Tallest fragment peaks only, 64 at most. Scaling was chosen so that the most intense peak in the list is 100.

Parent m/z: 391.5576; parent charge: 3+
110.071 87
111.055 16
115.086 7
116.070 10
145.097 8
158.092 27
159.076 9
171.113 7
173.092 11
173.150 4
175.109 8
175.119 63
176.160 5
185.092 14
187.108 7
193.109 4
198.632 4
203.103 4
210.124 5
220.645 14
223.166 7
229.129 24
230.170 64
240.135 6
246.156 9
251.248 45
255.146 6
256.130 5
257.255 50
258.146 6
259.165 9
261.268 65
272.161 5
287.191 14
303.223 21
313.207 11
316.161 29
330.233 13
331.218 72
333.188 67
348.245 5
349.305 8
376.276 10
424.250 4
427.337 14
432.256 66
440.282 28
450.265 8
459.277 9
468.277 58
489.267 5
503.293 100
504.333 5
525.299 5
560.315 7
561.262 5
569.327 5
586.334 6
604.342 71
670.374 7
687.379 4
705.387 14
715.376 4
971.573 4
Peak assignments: [(175.119, "y_1 +R"), (246.156, "y_2 +A"), (333.188, "y_3 +S"), (432.256, "y_4 +V"), (503.293, "y_5 +A"), (604.342, "y_6 +T"), (705.387, "y_7 +T"), (331.218, "b_1 +[TMT6plex]-T"), (468.277, "b_2 +H"), (569.327, "b_3 +T"), (670.374, "b_4 +T"), (158.092, "y_1-NH3"), (229.129, "y_2-NH3"), (316.161, "y_3-NH3"), (586.334, "y_6-H2O"), (687.379, "y_7-H2O"), (450.265, "b_2-H2O"), (303.223, "a_1"), (440.282, "a_2"), (145.097, "int. TA-CO"), (159.076, "int. SA"), (171.113, "int. AV"), (173.092, "int. TA"), (175.109, "int. TT-CO"), (185.092, "int. TT-H2O"), (187.108, "int. VS"), (203.103, "int. TT"), (240.135, "int. AVS-H2O"), (258.146, "int. AVS"), (272.161, "int. TAV"), (110.071, "imm. H"), (230.170, "whole tag")]
Leading candidate: [TMT6plex]-THTTAVSAR [confident]
Calculated monoisotopic mass: 1171.6512 Da | Precursor mass error: -0.2 ppm | Share of listed intensity explained: 71% | Backbone bonds with an ion: 8 of 8 | Protein match: phenylalanine--tRNA ligase (MGAL_10B027960, A0A8B6EBF2) | Observed mass: 1171.651 Da

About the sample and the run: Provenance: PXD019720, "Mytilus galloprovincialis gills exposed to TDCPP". The sample was prepared from Mytilus galloprovincialis. The sample: run type: fraction series; material: gills; mixed conditions: control, solvent control (acetone) and TDCPP 10 µg/L at 7 and 28 days; extract: high pH reversed-phase peptide fraction; fraction: fraction 4. enzyme=trypsin. Spectra from LTQ Orbitrap Elite.